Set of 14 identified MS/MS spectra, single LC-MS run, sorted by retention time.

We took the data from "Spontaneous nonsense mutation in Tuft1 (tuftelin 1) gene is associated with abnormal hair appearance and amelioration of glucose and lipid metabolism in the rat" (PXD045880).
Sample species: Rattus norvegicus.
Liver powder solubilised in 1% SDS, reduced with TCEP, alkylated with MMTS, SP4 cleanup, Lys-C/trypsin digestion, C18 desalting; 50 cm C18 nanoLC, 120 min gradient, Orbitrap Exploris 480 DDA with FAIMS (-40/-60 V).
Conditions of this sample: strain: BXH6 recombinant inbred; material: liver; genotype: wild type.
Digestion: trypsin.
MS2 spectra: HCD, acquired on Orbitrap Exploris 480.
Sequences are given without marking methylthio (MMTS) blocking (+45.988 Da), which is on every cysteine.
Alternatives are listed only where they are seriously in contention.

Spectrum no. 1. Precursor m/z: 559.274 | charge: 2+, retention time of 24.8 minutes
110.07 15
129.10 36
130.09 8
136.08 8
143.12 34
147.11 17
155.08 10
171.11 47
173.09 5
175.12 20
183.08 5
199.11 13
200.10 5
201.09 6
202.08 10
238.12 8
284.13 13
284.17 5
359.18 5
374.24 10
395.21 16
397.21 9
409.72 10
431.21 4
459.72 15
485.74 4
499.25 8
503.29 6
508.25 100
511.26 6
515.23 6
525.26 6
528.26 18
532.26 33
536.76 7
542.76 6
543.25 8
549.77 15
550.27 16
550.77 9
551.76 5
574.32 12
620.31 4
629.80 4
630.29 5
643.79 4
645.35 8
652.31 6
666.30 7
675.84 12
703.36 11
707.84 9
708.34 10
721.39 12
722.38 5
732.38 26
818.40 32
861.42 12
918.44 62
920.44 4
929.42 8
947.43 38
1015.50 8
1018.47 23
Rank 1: VAEDEAEAGVK, almost certain, 99%
PTMs: none
Peak assignments:
171.11  b2
947.43  y9
129.10  y1-H2O
143.12  a2
1018.47  y10
147.11  y1
550.27  precursor-H2O 2+
574.32  y6
703.36  y7
374.24  y4
550.77  precursor-NH3 2+
929.42  y9-H2O
130.09  y1-NH3
503.29  y5

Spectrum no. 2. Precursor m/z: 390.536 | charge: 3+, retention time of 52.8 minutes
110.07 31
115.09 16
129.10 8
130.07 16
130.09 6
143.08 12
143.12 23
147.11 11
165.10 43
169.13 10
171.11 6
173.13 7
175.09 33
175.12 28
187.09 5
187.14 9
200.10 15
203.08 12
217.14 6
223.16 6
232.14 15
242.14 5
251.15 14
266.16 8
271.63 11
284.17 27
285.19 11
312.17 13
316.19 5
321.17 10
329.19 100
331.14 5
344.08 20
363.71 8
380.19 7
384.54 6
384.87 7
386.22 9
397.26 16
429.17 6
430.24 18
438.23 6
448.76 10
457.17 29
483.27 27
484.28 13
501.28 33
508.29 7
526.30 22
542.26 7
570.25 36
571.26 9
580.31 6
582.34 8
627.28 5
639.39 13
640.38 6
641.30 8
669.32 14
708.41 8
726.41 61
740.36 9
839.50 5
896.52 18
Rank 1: GCHLLVATPGR, almost certain, 99%
PTMs: only the fixed ones
Peak assignments:
329.19  y3
165.10  y3 2+
570.25  b5
501.28  y5
110.07  immonium H
457.17  b4
175.12  y1
483.27  y5-H2O
143.12  internal VA-CO
344.08  b3
430.24  y4
232.14  y2
251.15  internal HL
669.32  b6
312.17  y3-NH3
740.36  b7
582.34  y6-H2O
384.87  precursor-H2O 3+ M+1
223.16  internal HL-CO
384.54  precursor-H2O 3+
171.11  internal VA
429.17  a4
242.14  y5-H2O 2+
Further peaks fit a co-eluting peptide: MAAGISLELHK/3 at m/z 390.55, with y1 147.11, b2 203.08, y2 284.17, b4 331.14, y3 397.26, y4 526.30, y6 726.41, y7 839.50, y8 896.52

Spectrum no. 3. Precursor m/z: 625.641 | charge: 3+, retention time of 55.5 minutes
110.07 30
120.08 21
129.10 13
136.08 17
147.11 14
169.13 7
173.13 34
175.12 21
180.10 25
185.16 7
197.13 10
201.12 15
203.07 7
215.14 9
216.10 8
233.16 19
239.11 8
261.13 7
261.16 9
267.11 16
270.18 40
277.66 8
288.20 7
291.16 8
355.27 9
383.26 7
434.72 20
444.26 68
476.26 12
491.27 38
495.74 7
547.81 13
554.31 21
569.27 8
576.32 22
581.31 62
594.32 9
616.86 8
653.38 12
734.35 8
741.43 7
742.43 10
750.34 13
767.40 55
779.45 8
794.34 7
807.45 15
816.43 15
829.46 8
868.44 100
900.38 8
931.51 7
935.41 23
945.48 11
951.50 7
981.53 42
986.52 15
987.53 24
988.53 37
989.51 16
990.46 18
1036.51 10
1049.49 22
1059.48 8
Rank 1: HEFTLSSQEYVHELR, almost certain, 99%
PTMs: none
Peak assignments:
110.07  immonium H
120.08  immonium F
175.12  y1
554.31  y4
136.08  immonium Y
267.11  b2
816.43  y6
653.38  y5
945.48  y7
277.66  y4 2+
1059.48  b9
239.11  a2
288.20  y2
Further peaks fit a co-eluting peptide: VGIITWHPTAR/2 at m/z 625.86, with b3 270.18, b4 383.26, y4 444.26, y5 581.31, y6 767.40, b7 807.45, y7 868.44, y8 981.53

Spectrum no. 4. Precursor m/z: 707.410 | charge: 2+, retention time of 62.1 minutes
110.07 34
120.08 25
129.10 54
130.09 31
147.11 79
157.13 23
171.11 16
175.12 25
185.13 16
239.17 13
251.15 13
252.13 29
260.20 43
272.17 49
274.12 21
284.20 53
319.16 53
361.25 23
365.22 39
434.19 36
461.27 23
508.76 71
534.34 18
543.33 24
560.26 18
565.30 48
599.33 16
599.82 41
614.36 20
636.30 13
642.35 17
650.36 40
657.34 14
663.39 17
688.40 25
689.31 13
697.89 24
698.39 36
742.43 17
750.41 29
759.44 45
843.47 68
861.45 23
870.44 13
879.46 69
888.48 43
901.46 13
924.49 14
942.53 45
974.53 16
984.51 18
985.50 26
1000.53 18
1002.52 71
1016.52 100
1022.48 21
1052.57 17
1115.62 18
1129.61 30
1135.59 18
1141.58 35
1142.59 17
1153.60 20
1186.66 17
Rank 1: LASSLVTQAPISAR, highly likely, 90%
PTMs: none
Peak assignments:
843.47  y8
942.53  y9
175.12  y1
543.33  y5
157.13  a2
614.36  y6
742.43  y7
642.35  y13-NH3 2+
185.13  b2
Further peaks fit a co-eluting peptide: EPALNEANLSNLK/2 at m/z 706.87, with y1 147.11, y2 260.20, y4 461.27, y6 688.40, y7 759.44, y8 888.48, y9 1002.52

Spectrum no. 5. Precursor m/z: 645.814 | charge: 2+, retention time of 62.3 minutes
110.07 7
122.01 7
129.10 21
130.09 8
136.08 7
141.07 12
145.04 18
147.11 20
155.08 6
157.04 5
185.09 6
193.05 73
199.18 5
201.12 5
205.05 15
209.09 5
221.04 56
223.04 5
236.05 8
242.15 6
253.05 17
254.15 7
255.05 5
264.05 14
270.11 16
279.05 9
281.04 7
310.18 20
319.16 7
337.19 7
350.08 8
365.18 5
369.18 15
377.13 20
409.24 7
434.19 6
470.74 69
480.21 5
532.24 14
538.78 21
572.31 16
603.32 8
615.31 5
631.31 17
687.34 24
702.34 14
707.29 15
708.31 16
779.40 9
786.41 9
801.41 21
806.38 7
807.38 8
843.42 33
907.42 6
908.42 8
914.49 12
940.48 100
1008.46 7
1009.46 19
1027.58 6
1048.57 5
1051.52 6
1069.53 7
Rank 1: NCIIVSPDAGGAK, highly likely, 90%
PTMs: only the fixed ones
Peak assignments:
129.10  y1-H2O
801.41  y9
147.11  y1
377.13  b3
264.05  b2
702.34  y8
914.49  y10
236.05  a2
130.09  y1-NH3
1027.58  y11
615.31  y7
201.12  y2-NH3
Further peaks fit a co-eluting peptide: ACEPGVDYVYK/2 at m/z 645.28, with b2 221.04, y2 310.18, b3 350.08, y3 409.24, y4 572.31, y5 687.34, y7 843.42, y8 940.48, y9 1069.53

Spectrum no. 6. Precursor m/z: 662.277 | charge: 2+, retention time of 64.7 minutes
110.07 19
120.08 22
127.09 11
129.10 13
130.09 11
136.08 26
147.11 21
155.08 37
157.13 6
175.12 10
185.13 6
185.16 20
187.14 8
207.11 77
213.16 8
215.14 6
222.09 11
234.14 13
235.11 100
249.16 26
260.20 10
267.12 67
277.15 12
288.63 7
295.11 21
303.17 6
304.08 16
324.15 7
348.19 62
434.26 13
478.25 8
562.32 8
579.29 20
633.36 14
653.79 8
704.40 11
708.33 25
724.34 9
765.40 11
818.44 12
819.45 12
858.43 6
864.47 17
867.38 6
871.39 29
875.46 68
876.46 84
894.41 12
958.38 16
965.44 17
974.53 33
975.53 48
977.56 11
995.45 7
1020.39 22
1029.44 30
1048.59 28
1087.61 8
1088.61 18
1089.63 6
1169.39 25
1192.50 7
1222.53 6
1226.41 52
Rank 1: MYASM(ox)SDCLIK, highly likely, 90%
PTMs: oxidation on M5
Peak assignments:
267.12  a2
1029.44  y9
136.08  immonium Y
147.11  y1
295.11  b2
965.44  y9-CH4SO
129.10  y1-H2O
894.41  y8-CH4SO
130.09  y1-NH3
260.20  y2
724.34  y6
1192.50  y10
Further peaks fit a co-eluting peptide: SFLVGNAAQSLSK/2 at m/z 661.36, with y2 234.14, b2 235.11, b3 348.19, y4 434.26, y5 562.32, y6 633.36, y7 704.40, y9 875.46, y10 974.53, y11 1087.61

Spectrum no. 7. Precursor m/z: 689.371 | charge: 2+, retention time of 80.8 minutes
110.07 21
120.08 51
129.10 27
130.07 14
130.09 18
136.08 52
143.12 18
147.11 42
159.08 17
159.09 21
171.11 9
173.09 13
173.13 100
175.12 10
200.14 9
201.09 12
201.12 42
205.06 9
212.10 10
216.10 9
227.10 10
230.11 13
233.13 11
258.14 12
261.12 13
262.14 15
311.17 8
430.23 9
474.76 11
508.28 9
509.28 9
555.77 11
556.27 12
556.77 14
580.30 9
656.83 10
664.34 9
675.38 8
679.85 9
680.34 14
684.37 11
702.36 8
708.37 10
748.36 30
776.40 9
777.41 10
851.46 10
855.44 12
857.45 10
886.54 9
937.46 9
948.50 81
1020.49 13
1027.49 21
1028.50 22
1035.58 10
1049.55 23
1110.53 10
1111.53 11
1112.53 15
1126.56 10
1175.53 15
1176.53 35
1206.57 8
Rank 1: LSQTPESLDFLK, highly likely, 90%
PTMs: none
Peak assignments:
173.13  a2
948.50  y8
120.08  immonium F
201.12  b2
147.11  y1
129.10  y1-H2O
1049.55  y9
130.09  y1-NH3
474.76  y8 2+
851.46  y7
580.30  y10-H2O 2+
430.23  b4
311.17  b3-H2O

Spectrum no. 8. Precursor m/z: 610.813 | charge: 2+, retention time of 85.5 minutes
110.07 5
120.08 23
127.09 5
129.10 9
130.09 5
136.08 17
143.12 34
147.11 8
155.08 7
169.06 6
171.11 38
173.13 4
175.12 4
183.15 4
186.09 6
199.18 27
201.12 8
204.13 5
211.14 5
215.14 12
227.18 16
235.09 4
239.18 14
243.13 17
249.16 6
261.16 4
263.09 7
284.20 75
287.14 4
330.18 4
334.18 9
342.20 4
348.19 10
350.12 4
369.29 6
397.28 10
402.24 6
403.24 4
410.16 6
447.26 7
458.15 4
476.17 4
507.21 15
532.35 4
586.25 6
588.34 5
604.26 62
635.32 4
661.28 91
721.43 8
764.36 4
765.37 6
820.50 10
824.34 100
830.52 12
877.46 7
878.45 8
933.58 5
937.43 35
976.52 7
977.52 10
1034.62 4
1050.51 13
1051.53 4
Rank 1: GILLYGPPGCGK, almost certain, 99%
PTMs: only the fixed ones
Peak assignments:
824.34  y8
661.28  y7
284.20  b3
604.26  y6
171.11  b2
937.43  y9
143.12  a2
199.18  internal IL-CO
136.08  immonium Y
227.18  internal IL
507.21  y5
1050.51  y10
397.28  b4
129.10  y1-H2O
334.18  internal LYG
147.11  y1
155.08  internal GP
447.26  internal LLYG
369.29  a4
204.13  y2
127.09  internal GP-CO
130.09  y1-NH3
458.15  internal PPGCG

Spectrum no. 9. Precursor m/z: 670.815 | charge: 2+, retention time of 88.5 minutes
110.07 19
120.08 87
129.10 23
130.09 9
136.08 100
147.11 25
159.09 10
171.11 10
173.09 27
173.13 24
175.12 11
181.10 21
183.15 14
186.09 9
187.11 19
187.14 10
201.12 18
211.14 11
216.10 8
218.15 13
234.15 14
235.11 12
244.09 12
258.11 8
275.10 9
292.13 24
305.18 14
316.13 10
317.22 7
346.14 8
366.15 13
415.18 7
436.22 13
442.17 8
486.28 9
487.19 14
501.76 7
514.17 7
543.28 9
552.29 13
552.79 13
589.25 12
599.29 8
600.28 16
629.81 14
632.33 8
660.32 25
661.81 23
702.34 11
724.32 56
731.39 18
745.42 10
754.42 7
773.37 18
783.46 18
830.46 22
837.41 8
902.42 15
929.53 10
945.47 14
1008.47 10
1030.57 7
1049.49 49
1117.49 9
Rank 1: QGFGNLPICM(ox)AK, almost certain, 99%
PTMs: oxidation on M10
Peak assignments:
120.08  immonium F
724.32  y6
660.32  y6-CH4SO
147.11  y1
661.81  precursor-H2O 2+
129.10  y1-H2O
201.12  y2-NH3
600.28  b6-NH3
487.19  b5-NH3
218.15  y2
316.13  b3-NH3
1008.47  y9
186.09  b2
130.09  y1-NH3
599.29  b6-H2O

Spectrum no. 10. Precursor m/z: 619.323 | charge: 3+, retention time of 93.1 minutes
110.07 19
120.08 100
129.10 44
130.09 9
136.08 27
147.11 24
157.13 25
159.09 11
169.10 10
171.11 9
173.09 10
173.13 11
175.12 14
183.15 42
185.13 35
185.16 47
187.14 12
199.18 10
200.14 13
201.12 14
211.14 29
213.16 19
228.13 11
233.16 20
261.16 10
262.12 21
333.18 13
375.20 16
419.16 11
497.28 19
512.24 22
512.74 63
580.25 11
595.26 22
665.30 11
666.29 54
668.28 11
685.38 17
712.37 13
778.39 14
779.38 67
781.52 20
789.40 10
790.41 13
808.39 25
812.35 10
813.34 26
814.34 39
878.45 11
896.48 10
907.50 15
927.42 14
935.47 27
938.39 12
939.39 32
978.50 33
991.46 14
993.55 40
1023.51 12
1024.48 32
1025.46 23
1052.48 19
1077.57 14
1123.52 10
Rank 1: VNHALSEGLGVIACIGEK, highly likely, 90%
PTMs: only the fixed ones
Peak assignments:
779.38  y7
666.29  y6
129.10  y1-H2O
978.50  b10
935.47  y9
808.39  b8
147.11  y1
595.26  y5
110.07  immonium H
1077.57  b11
333.18  y3
878.45  y8
228.13  internal GLG
130.09  y1-NH3

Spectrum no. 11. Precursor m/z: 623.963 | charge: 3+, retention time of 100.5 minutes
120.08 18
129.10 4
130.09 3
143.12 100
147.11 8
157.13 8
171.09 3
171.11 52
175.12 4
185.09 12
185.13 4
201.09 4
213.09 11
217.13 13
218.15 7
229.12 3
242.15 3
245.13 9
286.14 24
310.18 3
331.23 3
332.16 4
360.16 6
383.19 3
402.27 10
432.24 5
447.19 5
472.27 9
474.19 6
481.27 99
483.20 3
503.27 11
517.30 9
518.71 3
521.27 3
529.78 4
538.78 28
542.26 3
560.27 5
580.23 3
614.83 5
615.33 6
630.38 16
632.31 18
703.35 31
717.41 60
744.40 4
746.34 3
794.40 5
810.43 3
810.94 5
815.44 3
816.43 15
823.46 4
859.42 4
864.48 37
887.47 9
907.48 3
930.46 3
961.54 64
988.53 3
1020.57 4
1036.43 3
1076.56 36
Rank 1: AVCM(ox)LSNTTAIAEAWAR, almost certain, 99%
PTMs: oxidation on M4
Peak assignments:
143.12  a2
171.11  b2
703.35  y6
632.31  y5
816.43  y7
503.27  y4
887.47  y8
432.24  y3
175.12  y1
1036.43  b10-H2O
988.53  y9
580.23  b5
Further peaks fit a co-eluting peptide: GIDPFSLDALAK/2 at m/z 623.84, with y1 147.11, y2 218.15, b3 286.14, y3 331.23, b4 383.19, y4 402.27, y5 517.30, y6 630.38, y7 717.41, y8 864.48, y9 961.54, y10 1076.56

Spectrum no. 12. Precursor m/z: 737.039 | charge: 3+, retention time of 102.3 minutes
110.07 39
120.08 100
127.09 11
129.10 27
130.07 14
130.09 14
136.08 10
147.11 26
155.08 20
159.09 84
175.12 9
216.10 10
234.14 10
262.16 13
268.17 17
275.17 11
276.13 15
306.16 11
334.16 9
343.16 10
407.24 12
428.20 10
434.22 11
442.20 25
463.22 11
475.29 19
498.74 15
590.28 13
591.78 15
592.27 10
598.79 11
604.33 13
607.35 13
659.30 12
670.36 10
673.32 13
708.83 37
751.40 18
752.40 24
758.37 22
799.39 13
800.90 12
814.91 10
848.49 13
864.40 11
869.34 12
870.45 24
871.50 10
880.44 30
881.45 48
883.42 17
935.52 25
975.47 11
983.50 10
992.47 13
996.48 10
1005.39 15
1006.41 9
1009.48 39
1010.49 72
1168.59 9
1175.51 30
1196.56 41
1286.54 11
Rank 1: KGEPISCEDLGVSGALTVLM(ox)K, highly likely, 90%
PTMs: oxidation on M20
Peak assignments:
1175.51  b11
129.10  y1-H2O
147.11  y1
935.52  y9
1005.39  b9
130.09  y1-NH3
848.49  y8
607.35  y5
799.39  y15 2+
407.24  y3
Further peaks fit a co-eluting peptide: AGFWEEFESLQK/2 at m/z 735.85, with y2 275.17, b3 276.13, y4 475.29, y5 604.33, y6 751.40, y7 880.44, y8 1009.48

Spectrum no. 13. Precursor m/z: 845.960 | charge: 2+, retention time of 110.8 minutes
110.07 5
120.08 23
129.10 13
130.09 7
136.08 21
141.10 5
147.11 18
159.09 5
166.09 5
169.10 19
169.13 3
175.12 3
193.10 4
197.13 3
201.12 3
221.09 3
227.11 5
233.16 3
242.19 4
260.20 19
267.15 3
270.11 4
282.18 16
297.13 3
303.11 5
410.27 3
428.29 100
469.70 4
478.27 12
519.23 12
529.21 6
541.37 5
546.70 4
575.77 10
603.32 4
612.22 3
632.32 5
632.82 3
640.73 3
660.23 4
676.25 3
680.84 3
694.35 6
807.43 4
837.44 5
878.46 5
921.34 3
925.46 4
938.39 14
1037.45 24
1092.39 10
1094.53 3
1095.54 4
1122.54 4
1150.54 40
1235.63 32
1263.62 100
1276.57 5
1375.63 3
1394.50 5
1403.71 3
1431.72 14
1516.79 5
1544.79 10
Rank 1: RFGLEGCEVLIPALK, almost certain, 99%
PTMs: only the fixed ones
Peak assignments:
1263.62  b11
428.29  y4
1150.54  b10
1235.63  a11
1037.45  b9
120.08  immonium F
260.20  y2
169.10  internal PA
147.11  y1
282.18  internal IPA
1431.72  b13
938.39  b8
129.10  y1-H2O
519.23  b9 2+
1544.79  b14
575.77  b10 2+
130.09  y1-NH3
541.37  y5
837.44  precursor-NH3 2+
1516.79  y14-H2O
141.10  internal PA-CO
469.70  b8 2+
1122.54  a10
242.19  y2-H2O
603.32  b5
410.27  y4-H2O
1403.71  a13
680.84  b12 2+
Further peaks fit a co-eluting peptide: DPGMGAM(ox)GGMGGGMGGGMF/2 at m/z 845.82, with y1 166.09, b3 270.11, y2 297.13, b6 529.21, b7 676.25, b13 1092.39, b17 1394.50

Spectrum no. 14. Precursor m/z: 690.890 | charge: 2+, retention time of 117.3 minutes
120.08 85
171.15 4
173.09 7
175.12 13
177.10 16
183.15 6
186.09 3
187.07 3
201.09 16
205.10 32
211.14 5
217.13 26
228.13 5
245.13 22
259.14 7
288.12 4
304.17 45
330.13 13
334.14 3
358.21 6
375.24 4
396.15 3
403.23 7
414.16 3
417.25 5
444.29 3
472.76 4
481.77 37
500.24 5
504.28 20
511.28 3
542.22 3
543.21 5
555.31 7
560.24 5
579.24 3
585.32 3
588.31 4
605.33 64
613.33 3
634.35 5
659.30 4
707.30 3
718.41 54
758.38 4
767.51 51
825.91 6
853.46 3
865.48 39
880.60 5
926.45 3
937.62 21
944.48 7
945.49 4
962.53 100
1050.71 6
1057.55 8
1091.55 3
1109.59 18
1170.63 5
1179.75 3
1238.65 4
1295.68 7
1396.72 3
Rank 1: LPLGFTFSFPVR, highly likely, 90%
PTMs: none
Peak assignments:
120.08  immonium F
175.12  y1
1057.55  y9
183.15  a2
1170.63  y10
211.14  b2
634.35  y11 2+
588.31  y5-NH3
853.46  y7
Further peaks fit a co-eluting peptide: AEELGLPILGVLR/2 at m/z 690.42, with b2 201.09, b3 330.13, y4 444.29, b5 500.24, y7 767.51, y8 880.60, y9 937.62, y10 1050.71, y11 1179.75